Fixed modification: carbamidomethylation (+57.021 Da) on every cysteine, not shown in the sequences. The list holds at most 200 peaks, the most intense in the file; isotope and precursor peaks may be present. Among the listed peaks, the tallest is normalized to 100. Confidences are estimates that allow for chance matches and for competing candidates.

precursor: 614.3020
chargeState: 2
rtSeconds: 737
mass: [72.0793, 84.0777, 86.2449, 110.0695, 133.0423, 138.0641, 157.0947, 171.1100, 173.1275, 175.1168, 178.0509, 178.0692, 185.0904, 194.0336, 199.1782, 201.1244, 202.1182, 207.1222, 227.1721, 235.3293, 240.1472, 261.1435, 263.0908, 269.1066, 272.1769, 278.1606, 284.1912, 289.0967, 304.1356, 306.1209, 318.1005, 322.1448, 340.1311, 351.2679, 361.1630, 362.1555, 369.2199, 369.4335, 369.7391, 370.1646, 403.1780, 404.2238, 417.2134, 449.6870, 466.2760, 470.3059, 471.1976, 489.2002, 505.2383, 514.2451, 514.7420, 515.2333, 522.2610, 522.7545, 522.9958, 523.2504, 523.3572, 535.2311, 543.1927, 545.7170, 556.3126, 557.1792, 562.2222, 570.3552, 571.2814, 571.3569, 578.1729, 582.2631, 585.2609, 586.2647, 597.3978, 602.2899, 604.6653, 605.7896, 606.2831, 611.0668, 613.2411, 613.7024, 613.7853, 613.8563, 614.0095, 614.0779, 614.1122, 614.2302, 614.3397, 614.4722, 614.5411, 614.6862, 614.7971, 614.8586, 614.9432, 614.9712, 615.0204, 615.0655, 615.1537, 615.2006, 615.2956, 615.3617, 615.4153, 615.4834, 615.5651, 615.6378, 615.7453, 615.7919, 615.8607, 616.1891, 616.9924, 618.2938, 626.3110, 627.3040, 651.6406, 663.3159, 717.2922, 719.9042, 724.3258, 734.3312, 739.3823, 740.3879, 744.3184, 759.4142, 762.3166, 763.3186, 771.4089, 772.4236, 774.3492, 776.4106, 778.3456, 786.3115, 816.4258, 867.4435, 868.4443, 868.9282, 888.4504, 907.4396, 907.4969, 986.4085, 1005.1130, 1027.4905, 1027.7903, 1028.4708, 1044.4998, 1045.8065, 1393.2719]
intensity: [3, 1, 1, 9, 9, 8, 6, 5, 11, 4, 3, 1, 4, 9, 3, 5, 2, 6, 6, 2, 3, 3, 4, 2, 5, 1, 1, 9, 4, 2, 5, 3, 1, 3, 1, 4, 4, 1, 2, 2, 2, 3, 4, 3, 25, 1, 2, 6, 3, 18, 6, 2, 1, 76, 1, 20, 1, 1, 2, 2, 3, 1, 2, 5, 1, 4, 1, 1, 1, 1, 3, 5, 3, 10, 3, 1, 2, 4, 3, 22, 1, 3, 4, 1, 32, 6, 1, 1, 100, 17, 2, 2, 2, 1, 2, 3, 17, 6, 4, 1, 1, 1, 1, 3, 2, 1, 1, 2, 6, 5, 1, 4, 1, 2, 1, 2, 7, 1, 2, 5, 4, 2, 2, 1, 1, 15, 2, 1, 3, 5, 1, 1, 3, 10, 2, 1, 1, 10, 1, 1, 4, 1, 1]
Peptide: TVCQICPPPR
ID confidence: 0.99
Modifications: only the fixed ones
Molecular formula: C51H86N16O15S2
Monoisotopic mass: 1226.5900 Da
Error: -0.4 ppm
Intensity explained: 20%
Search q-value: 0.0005
Taxon: Equus caballus
Peak identities: y(1) (175.1168); y(2) (272.1769); y(3) (369.2199); y(4) (466.2760); y(5) (626.3110); y(6) (739.3823); y(7) (867.4435); y(8) (1027.4905); y(8)^2+ (514.2451); b(2) (201.1244); b(5) (602.2899); b(6) (762.3166); b(4)-H2O (471.1976); b(5)-NH3 (585.2609); b(6)-H2O (744.3184); a(2) (173.1275); a(6) (734.3312); precursor-NH3^2+ (605.7896); imm. V (72.0793); imm. C(cam) (133.0423); y(8)^2+ 13C (514.7420); y(6) 13C (740.3879); b(6) 13C (763.3186); y(7) 13C (868.4443)

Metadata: Source organism: Equus caballus. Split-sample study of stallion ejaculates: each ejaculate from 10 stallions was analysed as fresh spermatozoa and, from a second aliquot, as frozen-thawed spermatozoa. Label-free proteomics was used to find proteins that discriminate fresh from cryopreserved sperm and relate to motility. Proteins were digested with trypsin. Fragmentation: CID.